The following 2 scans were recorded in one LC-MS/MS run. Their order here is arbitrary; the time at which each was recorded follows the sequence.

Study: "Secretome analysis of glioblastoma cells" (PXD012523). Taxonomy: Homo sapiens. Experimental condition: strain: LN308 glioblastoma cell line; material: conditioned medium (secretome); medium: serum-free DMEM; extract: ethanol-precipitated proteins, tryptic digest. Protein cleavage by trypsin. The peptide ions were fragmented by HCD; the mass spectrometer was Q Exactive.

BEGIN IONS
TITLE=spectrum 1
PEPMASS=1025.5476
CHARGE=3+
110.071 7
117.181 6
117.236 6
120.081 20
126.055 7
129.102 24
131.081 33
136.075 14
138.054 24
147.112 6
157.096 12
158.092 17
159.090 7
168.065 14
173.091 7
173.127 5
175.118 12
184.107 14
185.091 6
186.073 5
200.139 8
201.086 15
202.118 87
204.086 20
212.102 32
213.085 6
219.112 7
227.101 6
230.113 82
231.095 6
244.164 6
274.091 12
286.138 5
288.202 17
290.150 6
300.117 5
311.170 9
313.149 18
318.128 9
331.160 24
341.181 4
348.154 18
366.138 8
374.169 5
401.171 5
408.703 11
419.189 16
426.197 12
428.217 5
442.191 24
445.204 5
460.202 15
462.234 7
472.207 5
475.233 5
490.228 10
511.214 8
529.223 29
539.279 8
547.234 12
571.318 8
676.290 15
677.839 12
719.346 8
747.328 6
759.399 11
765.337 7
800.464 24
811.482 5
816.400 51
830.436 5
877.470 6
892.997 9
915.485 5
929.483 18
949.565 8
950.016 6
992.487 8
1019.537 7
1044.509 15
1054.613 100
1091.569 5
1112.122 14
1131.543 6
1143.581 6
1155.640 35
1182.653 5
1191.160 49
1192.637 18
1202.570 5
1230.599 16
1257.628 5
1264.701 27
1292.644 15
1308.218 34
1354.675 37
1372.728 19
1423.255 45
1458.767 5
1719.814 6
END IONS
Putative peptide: (+57.02)-TATESFASDPILYRPVAVALDTKGPEIR - 90%
Fragment matches:
| m/z | ion |
|---|---|
| 1054.61 | y19++ |
| 202.12 | a2 |
| 230.11 | b2 |
| 1191.16 | y22++ |
| 1423.26 | y26++ |
| 1155.64 | y21++ |
| 1308.22 | y24++ |
| 131.08 | a1 |
| 212.10 | b2-H2O |
| 529.22 | b5-H2O |
| 1264.70 | y23++ |
| 331.16 | b3 |
| 442.19 | b4-H2O |
| 800.46 | y7 |
| 120.08 | immonium F |
| 1372.73 | y25++ |
| 313.15 | b3-H2O |
| 288.20 | y2 |
| 158.09 | y1-NH3 |
| 676.29 | b6-H2O |
| 460.20 | b4 |
| 1112.12 | y20++ |
| 136.08 | immonium Y |
| 175.12 | y1 |
| 547.23 | b5 |
| 318.13 | internal TES |
| 893.00 | y16++ |
| 571.32 | y5 |
| 1019.54 | precursor-H2O+++ |
| 219.11 | internal FA |
| 765.34 | b7 |
| 173.09 | internal AT |
| 231.10 | internal TE |
| 213.09 | internal DP |
| 227.10 | internal PE |
| 747.33 | b7-H2O |
| 185.09 | internal DP-CO |
| 915.49 | y8 |
| 300.12 | internal SDP |
| 1458.77 | y27++ |
| 1182.65 | y22-NH3++ |
tR = 101.9 min

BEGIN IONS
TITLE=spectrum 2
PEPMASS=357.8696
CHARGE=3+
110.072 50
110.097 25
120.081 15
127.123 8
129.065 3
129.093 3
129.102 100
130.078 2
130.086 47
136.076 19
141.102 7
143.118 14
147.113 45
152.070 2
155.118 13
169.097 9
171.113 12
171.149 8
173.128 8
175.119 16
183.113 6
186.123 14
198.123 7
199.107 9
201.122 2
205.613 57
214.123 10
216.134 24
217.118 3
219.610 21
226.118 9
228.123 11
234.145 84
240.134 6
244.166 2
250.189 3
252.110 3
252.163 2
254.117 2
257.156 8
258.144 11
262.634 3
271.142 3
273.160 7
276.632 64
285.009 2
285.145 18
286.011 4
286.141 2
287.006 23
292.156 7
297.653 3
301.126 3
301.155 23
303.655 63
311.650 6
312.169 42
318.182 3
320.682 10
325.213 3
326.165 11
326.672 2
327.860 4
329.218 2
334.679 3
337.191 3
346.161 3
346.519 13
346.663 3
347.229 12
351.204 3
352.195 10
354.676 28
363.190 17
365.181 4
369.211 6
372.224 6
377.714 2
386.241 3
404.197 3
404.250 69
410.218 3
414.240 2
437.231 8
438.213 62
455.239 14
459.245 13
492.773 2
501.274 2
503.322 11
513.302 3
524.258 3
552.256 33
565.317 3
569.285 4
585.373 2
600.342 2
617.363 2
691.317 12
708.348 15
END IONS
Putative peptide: (+26.02)-KYHNVGLSK - 90%
Fragment matches:
| m/z | ion |
|---|---|
| 129.10 | y1-H2O |
| 234.15 | y2 |
| 404.25 | y4 |
| 276.63 | b4-NH3++ |
| 438.21 | b3-NH3 |
| 110.07 | immonium H |
| 130.09 | y1-NH3 |
| 147.11 | y1 |
| 552.26 | b4-NH3 |
| 354.68 | b6-NH3++ |
| 216.13 | y2-H2O |
| 301.16 | b2-NH3 |
| 219.61 | b3-NH3++ |
| 136.08 | immonium Y |
| 285.15 | b4++ |
| 363.19 | b6++ |
| 708.35 | b6-NH3 |
| 455.24 | b3 |
| 143.12 | internal GL-CO |
| 155.12 | b1 |
| 459.25 | y8++ |
| 171.11 | internal GL |
| 347.23 | y3 |
| 326.17 | b5-NH3++ |
| 228.12 | b3++ |
| 503.32 | y5 |
| 258.14 | internal GLS |
| 352.20 | precursor-NH3+++ |
| 173.13 | internal LS-CO |
| 127.12 | a1 |
| 437.23 | b3-H2O |
| 240.13 | internal GLS-H2O |
| 183.11 | internal LS-H2O |
| 569.29 | b4 |
| 386.24 | y4-H2O |
| 334.68 | b5++ |
| 217.12 | y2-NH3 |
| 252.11 | internal HN |
| 318.18 | b2 |
| 271.14 | internal NVG |
| 201.12 | internal LS |
| 617.36 | y6 |
| 329.22 | y3-H2O |
| 377.71 | y7++ |
| 252.16 | y5++ |
tR = 14.0 min